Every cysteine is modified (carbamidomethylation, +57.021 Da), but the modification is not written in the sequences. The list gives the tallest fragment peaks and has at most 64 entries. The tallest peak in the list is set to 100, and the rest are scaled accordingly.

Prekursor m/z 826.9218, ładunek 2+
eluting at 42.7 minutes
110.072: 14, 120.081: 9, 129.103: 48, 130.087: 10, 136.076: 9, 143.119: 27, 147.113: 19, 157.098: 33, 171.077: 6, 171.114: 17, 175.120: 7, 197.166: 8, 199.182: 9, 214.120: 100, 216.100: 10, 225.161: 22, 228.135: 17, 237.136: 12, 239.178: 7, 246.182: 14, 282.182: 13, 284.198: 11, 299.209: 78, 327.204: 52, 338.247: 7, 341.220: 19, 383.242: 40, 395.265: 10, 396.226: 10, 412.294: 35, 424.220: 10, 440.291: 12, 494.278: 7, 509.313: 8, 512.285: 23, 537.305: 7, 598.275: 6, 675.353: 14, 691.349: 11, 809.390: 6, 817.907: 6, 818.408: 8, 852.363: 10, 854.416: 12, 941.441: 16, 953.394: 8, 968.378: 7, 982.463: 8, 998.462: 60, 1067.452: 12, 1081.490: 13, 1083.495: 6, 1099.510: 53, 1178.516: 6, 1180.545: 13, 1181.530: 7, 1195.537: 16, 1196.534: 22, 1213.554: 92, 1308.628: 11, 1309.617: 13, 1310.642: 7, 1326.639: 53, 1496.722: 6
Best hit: none found

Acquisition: Sample source (organism): Homo sapiens. The sample was digested using trypsin. These are HCD spectra acquired on Q Exactive.